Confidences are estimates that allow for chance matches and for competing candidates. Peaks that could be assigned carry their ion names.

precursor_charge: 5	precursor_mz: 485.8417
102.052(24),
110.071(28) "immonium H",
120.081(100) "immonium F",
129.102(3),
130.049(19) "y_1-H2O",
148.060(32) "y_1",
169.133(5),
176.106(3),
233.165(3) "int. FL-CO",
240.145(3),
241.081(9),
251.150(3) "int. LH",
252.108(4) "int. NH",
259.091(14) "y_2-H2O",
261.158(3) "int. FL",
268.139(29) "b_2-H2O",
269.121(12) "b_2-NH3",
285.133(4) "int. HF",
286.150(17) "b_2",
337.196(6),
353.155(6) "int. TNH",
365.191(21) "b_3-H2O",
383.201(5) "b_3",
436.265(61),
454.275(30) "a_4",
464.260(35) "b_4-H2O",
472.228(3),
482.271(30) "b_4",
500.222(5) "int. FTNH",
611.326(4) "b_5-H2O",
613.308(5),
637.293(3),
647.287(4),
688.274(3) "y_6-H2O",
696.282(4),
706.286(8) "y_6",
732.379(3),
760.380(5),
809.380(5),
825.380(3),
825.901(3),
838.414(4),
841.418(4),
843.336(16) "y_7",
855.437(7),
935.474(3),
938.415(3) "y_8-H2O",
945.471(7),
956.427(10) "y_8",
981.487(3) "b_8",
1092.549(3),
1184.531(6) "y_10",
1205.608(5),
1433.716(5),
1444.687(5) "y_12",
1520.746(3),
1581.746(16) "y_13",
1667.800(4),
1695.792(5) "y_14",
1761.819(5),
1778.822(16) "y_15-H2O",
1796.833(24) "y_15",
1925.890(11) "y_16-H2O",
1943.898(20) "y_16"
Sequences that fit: {"ERPVFTNHFLVELHKDGEEE": "confident, 99%"}
Mods: none; Share of listed intensity explained: 73%; Backbone bonds with an ion: 12 of 19; From protein: Neuroendocrine convertase 2 (Pcsk2, P21661); Organism: Mus musculus; Order not shown by the fragments: E1-R2, F9-L10, V11-E12, K15-E19

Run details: The study's record names Homo sapiens and Mus musculus. Prep note: protease digestion skipped. MS instrument: Q Exactive.